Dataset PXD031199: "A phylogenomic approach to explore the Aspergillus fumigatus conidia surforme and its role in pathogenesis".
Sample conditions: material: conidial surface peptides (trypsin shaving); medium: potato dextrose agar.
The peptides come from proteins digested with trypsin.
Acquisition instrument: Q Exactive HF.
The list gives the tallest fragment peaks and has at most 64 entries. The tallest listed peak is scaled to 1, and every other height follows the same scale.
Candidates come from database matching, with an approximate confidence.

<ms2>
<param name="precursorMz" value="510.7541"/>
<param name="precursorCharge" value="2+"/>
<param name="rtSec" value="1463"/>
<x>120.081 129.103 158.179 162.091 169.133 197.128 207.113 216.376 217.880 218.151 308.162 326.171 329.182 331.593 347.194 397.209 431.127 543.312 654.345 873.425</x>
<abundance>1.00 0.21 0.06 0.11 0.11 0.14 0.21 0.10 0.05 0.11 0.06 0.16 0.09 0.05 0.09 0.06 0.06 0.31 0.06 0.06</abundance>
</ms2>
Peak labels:
218.151  y2
347.194  y3
543.312  y5
873.425  y8
129.103  y1-H2O
329.182  y3-H2O
654.345  y6-H2O
207.113  a2
169.133  int(PV-CO)
197.128  int(PV)
308.162  int(EPV-H2O)
326.171  int(EPV)
397.209  int(PVEA)
120.081  imm(F)
Interpretation: FSNEPVEAK
Certainty: near certain, 99%
Formula: C45H69N11O16
Calculated mass: 1019.4924 Da
Error: +1.2 ppm
Matched intensity: 86%
Cleavages seen: 4 of 8
Source protein: Conserved lysine-rich protein, putative (NFIA_103820, A1CW92)
Location: 102-110
Measured neutral mass: 1019.494 Da